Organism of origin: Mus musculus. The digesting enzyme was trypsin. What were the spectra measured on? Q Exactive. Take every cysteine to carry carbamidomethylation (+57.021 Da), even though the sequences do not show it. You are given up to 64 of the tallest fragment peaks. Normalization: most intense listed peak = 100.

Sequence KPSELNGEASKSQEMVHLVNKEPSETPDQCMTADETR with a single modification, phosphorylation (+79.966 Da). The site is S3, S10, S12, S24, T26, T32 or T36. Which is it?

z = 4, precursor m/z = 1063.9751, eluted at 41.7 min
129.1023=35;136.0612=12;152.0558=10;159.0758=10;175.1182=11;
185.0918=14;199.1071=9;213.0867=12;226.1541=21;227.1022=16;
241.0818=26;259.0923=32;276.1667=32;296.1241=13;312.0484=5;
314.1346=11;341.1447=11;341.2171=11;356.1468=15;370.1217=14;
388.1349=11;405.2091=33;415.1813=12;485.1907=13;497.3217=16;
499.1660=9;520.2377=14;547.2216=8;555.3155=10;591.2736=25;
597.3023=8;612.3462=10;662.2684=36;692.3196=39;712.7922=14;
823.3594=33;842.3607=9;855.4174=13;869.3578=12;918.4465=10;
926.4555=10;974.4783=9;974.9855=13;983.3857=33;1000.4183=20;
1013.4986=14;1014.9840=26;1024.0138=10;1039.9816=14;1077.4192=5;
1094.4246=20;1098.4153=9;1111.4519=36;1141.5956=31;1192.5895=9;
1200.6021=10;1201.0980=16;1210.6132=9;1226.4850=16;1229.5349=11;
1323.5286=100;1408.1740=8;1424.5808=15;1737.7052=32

Modification site S12, peptide KPSELNGEASKS[Phospho]QEMVHLVNKEPSETPDQCMTADETR. Placement on S12 fits b10 at 1013.4986 and b11 at 1141.5956; placement on S10 does not. Ion evidence (b8 at 855.4174, b10 at 1013.4986 and b11 at 1141.5956) fits S12, not S3. Supporting ion data: y15 2+ at 869.3578, y21 2+ at 1229.5349 and y15 at 1737.7052. Fit: S12, not S24.

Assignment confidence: highly likely
Could also be: KPSELNGEAS[Phospho]KSQEMVHLVNKEPSETPDQCMTADETR (less likely)
Assigned peaks under the best match:
| m/z | ion |
|---|---|
| 159.08 | AS internal |
| 175.12 | y1 |
| 185.09 | PS internal |
| 199.11 | TP internal |
| 213.09 | PD internal |
| 226.15 | b2 |
| 227.10 | EP internal |
| 276.17 | y2 |
| 296.12 | PSE-H2O internal |
| 314.13 | PSE internal |
| 341.14 | PDQ internal |
| 405.21 | y3 |
| 415.18 | PSET internal |
| 520.24 | y4 |
| 547.22 | y9-H2O 2+ |
| 555.32 | b5 |
| 591.27 | y5 |
| 662.27 | y11 2+ |
| 692.32 | y6 |
| 712.79 | y12 2+ |
| 823.36 | y7 |
| 855.42 | b8 |
| 869.36 | y15 2+ |
| 926.46 | b9 |
| 974.48 | b18-H3PO4 2+ |
| 974.99 | b18-H3PO4 2+ isotope |
| 983.39 | y8 |
| 1013.50 | b10 |
| 1024.01 | b19-H3PO4 2+ |
| 1094.42 | y9-NH3 |
| 1111.45 | y9 |
| 1141.60 | b11 |
| 1210.61 | b12-H3PO4 |
| 1226.49 | y10 |
| 1229.53 | y21 2+ |
| 1323.53 | y11 |
| 1424.58 | y12 |
| 1737.71 | y15 |